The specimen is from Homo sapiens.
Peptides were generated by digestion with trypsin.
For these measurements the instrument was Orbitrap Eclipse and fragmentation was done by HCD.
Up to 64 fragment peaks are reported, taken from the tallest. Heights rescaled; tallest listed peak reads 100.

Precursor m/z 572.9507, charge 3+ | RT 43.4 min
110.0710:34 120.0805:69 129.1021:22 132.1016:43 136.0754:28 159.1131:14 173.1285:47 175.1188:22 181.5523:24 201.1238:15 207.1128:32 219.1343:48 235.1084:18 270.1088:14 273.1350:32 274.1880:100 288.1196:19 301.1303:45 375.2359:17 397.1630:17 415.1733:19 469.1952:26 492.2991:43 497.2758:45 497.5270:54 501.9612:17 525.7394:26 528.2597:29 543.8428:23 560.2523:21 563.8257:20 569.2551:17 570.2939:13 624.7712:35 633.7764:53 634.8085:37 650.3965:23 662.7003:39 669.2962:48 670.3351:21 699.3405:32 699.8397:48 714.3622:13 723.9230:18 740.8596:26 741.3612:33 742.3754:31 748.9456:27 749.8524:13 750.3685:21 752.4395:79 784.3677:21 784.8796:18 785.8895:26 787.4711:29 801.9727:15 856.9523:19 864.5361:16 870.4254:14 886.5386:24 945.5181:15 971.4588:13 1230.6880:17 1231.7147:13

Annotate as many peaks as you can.
132.1016 y1 | 219.1343 y2 | 301.1303 b2 | 415.1733 b3 | 528.2597 b4 | 570.2939 b9^2+ | 634.8085 b10^2+ | 699.3405 b11^2+ | 749.8524 b12^2+ | 201.1238 y2-H2O | 560.2523 y5-H2O | 397.1630 b3-H2O | 740.8596 b12-H2O^2+ | 784.3677 b13-H2O^2+ | 273.1350 a2 | 110.0710 immonium H | 136.0754 immonium Y | 699.8397 b11^2+ isotope | 741.3612 b12-H2O^2+ isotope

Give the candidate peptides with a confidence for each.
HYNIPVRVC(cam)EETSL 99%

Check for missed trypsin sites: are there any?
1, located after R7.

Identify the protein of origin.
Ubiquitin thioesterase otulin (OTULIN, Q96BN8), residues 339 to 352.

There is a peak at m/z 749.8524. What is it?
Ion: b12^2+. m/z: 749.8524. Corresponds to the first 12 residues (HYNIPVRVCEET), charge 2+.

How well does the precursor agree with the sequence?
The theoretical value, m/z 572.9506, yields a relative error of +0.1 ppm.